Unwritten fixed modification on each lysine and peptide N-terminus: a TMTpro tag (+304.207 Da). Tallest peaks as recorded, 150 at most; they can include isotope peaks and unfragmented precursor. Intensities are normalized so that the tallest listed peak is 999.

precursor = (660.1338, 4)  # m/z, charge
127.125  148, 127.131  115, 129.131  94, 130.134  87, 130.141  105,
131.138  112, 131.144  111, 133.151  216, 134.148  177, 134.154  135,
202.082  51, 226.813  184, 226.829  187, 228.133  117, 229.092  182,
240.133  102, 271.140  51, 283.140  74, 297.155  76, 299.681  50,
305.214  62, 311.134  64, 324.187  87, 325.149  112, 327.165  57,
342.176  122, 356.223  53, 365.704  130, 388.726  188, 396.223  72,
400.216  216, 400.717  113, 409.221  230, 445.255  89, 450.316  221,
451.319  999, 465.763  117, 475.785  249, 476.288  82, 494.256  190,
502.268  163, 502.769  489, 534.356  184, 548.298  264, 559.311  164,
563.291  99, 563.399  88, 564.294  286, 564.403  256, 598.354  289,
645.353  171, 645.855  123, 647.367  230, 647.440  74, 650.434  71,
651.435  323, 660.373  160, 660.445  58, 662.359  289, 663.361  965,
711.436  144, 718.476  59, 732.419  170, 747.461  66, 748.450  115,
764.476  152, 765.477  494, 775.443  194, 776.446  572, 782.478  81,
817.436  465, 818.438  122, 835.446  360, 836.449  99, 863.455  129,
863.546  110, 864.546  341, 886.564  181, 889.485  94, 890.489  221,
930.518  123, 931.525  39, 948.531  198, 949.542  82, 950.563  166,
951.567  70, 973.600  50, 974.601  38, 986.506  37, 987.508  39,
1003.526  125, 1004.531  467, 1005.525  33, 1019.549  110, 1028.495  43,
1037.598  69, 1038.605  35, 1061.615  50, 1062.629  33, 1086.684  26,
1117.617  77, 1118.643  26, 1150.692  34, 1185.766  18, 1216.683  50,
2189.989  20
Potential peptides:
1. ENVTSIIGNGVVLSPAALM[Oxidation]K (confidence 0.99)
Monoisotopic mass: 2636.5068 Da; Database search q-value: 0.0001; Measured neutral mass: 2636.506 Da; Order not fixed by the main ion series: E1-N2, T4-S5, N9-L13, P15-A16
Assigned peaks:
451.319	y1
817.436	b5-H2O
835.446	b5
598.354	y2
548.298	b2
475.785	y6(2+)
647.367	b3
133.151	tag reporter
948.531	b6
534.356	y2-CH4SO
229.092	int GNG
886.564	y6-CH4SO
134.148	tag reporter
950.563	y6
127.125	tag reporter
711.436	y3
134.154	tag reporter
930.518	b6-H2O
818.438	b5-H2O M+1
342.176	int IGNG
127.131	tag reporter
131.138	tag reporter
131.144	tag reporter
130.141	tag reporter
240.133	int PAA
836.449	b5 M+1
129.131	tag reporter
130.134	tag reporter
476.288	y6(2+) M+1
949.542	b6 M+1
782.478	y4
647.440	y3-CH4SO
951.567	y6 M+1
1037.598	y7
305.214	tag ion
718.476	y4-CH4SO
327.165	int SPAA
356.223	y3(2+)
271.140	int NGV
1061.615	b7
973.600	y7-CH4SO
299.681	y2(2+)
931.525	b6-H2O M+1
974.601	y7-CH4SO M+1
1038.605	y7 M+1
1086.684	y8-CH4SO
1118.643	b8
Probable co-eluting peptide: SGDVLNNIVNSIK (3+), giving b3 564.294, y2 564.403, y3 651.435, b4 663.361, y4 765.477, b5 776.446, y5 864.546, b6 890.489, b7 1004.531, b8 1117.617, b9 1216.683

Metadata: The proteins had been digested by trypsin. Spectrometer: Orbitrap Fusion Lumos.